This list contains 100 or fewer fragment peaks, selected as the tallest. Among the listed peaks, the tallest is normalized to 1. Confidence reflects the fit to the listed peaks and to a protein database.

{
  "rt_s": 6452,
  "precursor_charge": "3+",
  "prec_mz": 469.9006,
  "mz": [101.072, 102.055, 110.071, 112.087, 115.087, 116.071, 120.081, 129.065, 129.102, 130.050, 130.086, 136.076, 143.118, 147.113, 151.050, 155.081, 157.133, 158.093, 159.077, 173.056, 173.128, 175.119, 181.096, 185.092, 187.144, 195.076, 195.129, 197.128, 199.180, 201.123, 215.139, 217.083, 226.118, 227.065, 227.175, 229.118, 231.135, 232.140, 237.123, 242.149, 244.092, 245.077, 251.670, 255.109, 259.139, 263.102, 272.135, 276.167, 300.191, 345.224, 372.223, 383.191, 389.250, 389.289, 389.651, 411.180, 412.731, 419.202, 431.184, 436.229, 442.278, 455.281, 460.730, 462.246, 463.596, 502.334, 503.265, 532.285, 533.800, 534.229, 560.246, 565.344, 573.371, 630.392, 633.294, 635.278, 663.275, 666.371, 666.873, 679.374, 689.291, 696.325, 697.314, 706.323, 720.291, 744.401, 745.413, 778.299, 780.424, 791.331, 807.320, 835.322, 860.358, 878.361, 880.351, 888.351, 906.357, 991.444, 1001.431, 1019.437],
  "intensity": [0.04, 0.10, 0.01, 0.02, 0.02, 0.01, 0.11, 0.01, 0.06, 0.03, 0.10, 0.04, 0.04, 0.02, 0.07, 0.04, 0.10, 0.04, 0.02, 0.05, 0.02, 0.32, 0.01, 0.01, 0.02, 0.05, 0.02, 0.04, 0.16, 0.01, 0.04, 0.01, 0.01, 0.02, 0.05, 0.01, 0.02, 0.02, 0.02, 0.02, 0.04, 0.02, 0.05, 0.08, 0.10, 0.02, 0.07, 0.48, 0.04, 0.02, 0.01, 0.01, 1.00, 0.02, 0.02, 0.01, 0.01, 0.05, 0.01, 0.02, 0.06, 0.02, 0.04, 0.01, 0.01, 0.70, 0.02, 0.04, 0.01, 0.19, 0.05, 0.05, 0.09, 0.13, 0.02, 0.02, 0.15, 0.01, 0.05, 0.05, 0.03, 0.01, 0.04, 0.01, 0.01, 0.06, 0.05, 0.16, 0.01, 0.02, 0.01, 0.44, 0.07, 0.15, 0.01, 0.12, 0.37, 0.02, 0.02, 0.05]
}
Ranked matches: no confident match

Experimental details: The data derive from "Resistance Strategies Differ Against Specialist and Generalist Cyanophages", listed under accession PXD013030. The peptides result from digestion with trypsin. Fragmentation: HCD; instrument: Q Exactive.